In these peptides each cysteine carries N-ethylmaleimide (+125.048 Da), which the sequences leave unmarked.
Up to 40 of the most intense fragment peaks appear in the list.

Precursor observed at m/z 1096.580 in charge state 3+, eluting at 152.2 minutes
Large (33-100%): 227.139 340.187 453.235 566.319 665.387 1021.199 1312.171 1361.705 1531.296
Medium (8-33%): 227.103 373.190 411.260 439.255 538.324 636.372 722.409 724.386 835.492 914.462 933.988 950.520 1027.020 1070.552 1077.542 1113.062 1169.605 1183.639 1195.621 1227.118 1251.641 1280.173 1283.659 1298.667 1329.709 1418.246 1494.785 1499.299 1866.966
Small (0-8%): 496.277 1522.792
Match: (+26.02)-LSPELVGLDLATGEPM(+15.99)KPVDLGVYDNYIVK
Match confidence: 0.90
Bonds covered: 17 of 29
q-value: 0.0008
Source protein: Chaperonin containing TCP1 subunit 6 (CCT6, Q9VXQ5)
Species: Drosophila melanogaster
Neutral mass: 3286.718 Da
Residues whose order the peaks leave open: L1-S2, P3-E4, G13-E14, P15-K17, P18-V19, G22-V23, Y24-D25, N26-K30
Ions assigned: 1312.171 -> y24 2+; 566.319 -> b5; 340.187 -> internal-PEL; 1021.199 -> y28 3+; 1531.296 -> y28 2+; 453.235 -> b4; 1361.705 -> y25 2+; 227.139 -> b2; 665.387 -> b6; 933.988 -> y16 2+; 1494.785 -> y13; 1227.118 -> y22 2+; 227.103 -> internal-PE; 722.409 -> b7; 439.255 -> internal-PELV; 1280.173 -> y24-CH4SO 2+; 1183.639 -> y10; 1418.246 -> y26 2+; 1077.542 -> y19 2+; 1070.552 -> y9; 636.372 -> y5; 1283.659 -> y23 2+; 373.190 -> internal-PM(+15.99)K; 1113.062 -> y20 2+; 1169.605 -> y21 2+; 1027.020 -> y18 2+; 914.462 -> y7; 950.520 -> b9; 1329.709 -> y25-CH4SO 2+; 1499.299 -> y28-CH4SO 2+; 538.324 -> a5; 835.492 -> b8; 1866.966 -> y16; 1298.667 -> y11; 496.277 -> internal-PELVG; 1522.792 -> y28-NH3 2+

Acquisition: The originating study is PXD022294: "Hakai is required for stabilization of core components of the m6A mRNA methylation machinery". The sample material stems from Drosophila melanogaster. Protease used: trypsin. The mass spectrometer used was Q Exactive Plus, with HCD as the fragmentation method.